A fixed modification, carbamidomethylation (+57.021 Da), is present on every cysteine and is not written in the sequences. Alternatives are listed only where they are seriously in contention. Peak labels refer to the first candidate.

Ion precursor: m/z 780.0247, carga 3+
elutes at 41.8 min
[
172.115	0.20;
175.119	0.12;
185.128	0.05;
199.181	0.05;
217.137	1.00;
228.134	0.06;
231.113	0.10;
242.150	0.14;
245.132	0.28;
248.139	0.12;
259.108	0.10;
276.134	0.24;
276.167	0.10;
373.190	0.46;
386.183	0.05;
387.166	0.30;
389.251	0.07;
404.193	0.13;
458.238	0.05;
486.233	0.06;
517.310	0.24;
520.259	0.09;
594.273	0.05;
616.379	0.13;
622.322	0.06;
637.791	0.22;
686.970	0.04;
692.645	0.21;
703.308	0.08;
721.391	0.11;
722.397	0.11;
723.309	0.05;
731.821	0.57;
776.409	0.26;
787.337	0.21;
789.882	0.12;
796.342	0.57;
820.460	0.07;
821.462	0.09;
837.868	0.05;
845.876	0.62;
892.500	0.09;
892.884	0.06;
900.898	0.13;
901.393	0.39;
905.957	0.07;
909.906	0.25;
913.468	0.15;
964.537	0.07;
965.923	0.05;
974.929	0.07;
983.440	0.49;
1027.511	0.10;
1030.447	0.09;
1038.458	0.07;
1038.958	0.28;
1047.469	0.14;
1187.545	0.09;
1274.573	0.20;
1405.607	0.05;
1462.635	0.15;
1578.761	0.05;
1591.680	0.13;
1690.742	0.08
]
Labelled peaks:
* 175.119 = y1
* 276.167 = y2
* 389.251 = y3
* 517.310 = y5
* 616.379 = y6
* 776.409 = y7
* 913.468 = y8
* 1027.511 = y9
* 1187.545 = y10
* 594.273 = y10^2+
* 1274.573 = y11
* 637.791 = y11^2+
* 1405.607 = y12
* 703.308 = y12^2+
* 1462.635 = y13
* 731.821 = y13^2+
* 1591.680 = y14
* 796.342 = y14^2+
* 1690.742 = y15
* 845.876 = y15^2+
* 909.906 = y16^2+
* 983.440 = y17^2+
* 1047.469 = y18^2+
* 245.132 = b2
* 373.190 = b3
* 520.259 = b4
* 723.309 = y13-17^2+
* 787.337 = y14-18^2+
* 900.898 = y16-18^2+
* 901.393 = y16-17^2+
* 974.929 = y17-17^2+
* 1038.458 = y18-18^2+
* 1038.958 = y18-17^2+
* 217.137 = a2
* 185.128 = internal AI
* 228.134 = internal QV
* 242.150 = internal IQ
* 248.139 = internal QF-28
* 276.134 = internal QF
* 404.193 = internal QFQ
Candidate: MIQFQVEGMSCNHCVGAITR
Confidence in the match: confident
Other contenders: none
Modified residues: only the fixed ones; Chemical formula: C96H156N30O30S4; Calculated monoisotopic mass: 2337.0486 Da; Error: +1.5 ppm; Matched intensity: 79%; Cleavages seen: 17 of 19; Stretches of unproven order: M1-I2, G16-A17

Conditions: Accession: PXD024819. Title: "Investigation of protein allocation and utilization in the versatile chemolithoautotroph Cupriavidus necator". The sample derives from Cupriavidus necator H16. Sample conditions: strain: H16 (DSM 428); genome: GCA_000009285.2; material: whole cells; setting: chemostat steady state; medium: minimal medium, ammonium limitation (fructose carbon source); dilution rate: 0.20 per hour. Protein cleavage by trypsin. The fragmentation method was HCD, and the measurements were made on Q Exactive HF.